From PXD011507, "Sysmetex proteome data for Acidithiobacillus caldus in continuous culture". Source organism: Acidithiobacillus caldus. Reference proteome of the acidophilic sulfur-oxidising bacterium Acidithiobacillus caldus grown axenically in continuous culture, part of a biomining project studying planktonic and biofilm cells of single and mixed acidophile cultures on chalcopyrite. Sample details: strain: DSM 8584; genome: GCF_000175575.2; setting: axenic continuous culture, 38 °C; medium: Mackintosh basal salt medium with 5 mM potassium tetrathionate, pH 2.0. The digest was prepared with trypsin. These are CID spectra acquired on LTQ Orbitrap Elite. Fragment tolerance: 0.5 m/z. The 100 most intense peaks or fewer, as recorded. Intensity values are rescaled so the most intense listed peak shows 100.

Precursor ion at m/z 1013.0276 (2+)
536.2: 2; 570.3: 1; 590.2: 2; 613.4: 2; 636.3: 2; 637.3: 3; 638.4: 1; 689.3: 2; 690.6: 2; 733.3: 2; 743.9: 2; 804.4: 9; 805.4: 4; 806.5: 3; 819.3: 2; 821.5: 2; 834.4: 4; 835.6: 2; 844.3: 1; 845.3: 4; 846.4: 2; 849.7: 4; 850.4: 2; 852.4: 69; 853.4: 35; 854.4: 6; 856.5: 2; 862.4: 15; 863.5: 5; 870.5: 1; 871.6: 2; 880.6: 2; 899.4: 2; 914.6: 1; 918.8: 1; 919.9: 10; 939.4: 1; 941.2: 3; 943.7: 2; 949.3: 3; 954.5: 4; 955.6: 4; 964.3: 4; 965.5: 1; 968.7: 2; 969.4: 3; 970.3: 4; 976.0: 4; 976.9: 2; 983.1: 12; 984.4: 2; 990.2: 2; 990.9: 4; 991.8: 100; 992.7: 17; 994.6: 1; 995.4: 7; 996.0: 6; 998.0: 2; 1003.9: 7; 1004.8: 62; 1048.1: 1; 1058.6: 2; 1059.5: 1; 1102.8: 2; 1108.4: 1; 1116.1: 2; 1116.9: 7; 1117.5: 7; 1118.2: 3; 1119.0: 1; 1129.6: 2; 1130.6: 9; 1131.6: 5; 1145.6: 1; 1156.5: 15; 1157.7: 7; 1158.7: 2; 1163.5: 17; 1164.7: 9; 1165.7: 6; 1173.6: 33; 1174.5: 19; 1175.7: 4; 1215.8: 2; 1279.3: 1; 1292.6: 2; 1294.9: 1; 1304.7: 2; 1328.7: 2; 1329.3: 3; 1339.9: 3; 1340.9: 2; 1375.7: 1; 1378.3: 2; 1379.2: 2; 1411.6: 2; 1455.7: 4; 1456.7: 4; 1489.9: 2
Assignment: [+43.0058]-ALVSRYEPVDSQTFLTR
Posterior probability: 85%
Elemental formula: C89H141N25O29
Error: +3.9 ppm
Share of listed intensity explained: 36%
Stretches of unproven order: A1-R5, Y6-E7, P8-D10, S11-Q12, F14-R17
Fragment annotation: 536.2 -> y4; 637.3 -> y5; 638.4 -> y5 M+1; 845.3 -> b7-NH3; 846.4 -> b7-NH3 M+1; 852.4 -> y7; 853.4 -> y7 M+1; 862.4 -> b7; 863.5 -> b7 M+1; 1156.5 -> b10-NH3; 1163.5 -> y10; 1164.7 -> y10 M+1; 1173.6 -> b10; 1174.5 -> b10 M+1; 1455.7 -> y12; 1456.7 -> y12 M+1